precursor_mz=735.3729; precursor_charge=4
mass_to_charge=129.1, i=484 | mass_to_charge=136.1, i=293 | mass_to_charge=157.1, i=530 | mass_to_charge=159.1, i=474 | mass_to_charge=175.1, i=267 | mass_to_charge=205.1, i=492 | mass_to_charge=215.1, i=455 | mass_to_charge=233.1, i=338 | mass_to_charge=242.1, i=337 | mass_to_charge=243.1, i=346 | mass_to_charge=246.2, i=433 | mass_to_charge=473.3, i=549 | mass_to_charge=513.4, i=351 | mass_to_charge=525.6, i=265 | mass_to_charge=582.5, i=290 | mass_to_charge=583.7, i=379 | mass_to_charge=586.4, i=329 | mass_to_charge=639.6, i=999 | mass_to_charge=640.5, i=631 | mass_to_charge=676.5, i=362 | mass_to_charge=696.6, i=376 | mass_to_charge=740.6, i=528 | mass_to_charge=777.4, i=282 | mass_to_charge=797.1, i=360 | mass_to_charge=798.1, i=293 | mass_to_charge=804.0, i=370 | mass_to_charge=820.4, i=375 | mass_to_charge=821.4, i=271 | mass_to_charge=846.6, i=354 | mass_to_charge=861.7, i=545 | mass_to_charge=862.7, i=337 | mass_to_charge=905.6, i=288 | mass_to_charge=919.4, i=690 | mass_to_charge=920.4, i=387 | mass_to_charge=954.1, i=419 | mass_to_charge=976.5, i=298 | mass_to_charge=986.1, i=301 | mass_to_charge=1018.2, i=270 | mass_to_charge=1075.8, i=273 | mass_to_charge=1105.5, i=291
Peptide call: KESVAHWEAQIAEIIQWVSDEKDAR
ID confidence: 90%
Intensity explained: 27%
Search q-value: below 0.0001
Source protein: Serine/threonine-protein kinase MRCK beta (Cdc42bpb, Q7TT50)
Location: 808-832
Protein's organism: Mus musculus
Identified fragments: [(157.1, "y1-H2O"), (159.1, "immonium W"), (175.1, "y1"), (246.2, "y2"), (740.6, "b13++"), (797.1, "b14++"), (820.4, "y7"), (919.4, "y8"), (920.4, "y8 13C"), (1105.5, "y9")]

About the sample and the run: The sample under study is from Mus musculus. Recorded for this sample: strain: Swiss; material: brain synaptic membrane fraction; time: postnatal day 15; extract: immunoprecipitation, on-bead tryptic digest. The protein sample was treated with trypsin for digestion. Instrument used: Orbitrap Fusion Lumos. Fragmentation used: HCD. Fragment tolerance: 0.5 m/z.